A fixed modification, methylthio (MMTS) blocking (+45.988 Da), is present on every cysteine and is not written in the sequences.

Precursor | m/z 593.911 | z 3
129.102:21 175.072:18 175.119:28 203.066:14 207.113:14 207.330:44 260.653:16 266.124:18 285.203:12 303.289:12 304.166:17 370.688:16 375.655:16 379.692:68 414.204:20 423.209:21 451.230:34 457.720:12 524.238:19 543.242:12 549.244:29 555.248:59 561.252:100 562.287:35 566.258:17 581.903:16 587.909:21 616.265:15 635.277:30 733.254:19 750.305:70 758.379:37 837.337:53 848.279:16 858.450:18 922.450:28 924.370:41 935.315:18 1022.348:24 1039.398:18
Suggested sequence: RKPSSSDSSDS(+79.97)DFER 99%
Formula: C67H107N22O33P | Intensity explained: 69% | Protein match: DNA topoisomerase 2-alpha (Top2a, Q01320) | Location: 1462-1476 | Protein's organism: Mus musculus
Identified fragments:
561.252,precursor-H3PO4^3+
750.305,y6-H3PO4
379.692,b7^2+
837.337,y7-H3PO4
924.370,y8-H3PO4
758.379,b7
451.230,y3
635.277,y5-H3PO4
175.119,y1
1022.348,y8
423.209,b8^2+
587.909,precursor-H2O^3+
414.204,b8-H2O^2+
733.254,y5
524.238,b10^2+
1039.398,y9-H3PO4
175.072,int. SS
935.315,y7
566.258,y4
848.279,y6
375.655,y6-H3PO4^2+
370.688,b7-H2O^2+
616.265,b12-H3PO4^2+
203.066,int. SD
457.720,b9-H2O^2+
285.203,b2

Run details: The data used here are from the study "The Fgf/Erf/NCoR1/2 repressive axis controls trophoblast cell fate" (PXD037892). The analysed material came from Mus musculus. Sample conditions: strain: TSGFP trophoblast stem cell line; material: trophoblast stem cells; genotype: Tbl1x-3xFlag overexpression; treatment: PD0325901; dose: 3 µM; extract: anti-FLAG co-immunoprecipitation of nuclear extract, on-bead digest; method: Q Exactive HF. Peptides were generated by digestion with trypsin. Which fragmentation method? HCD.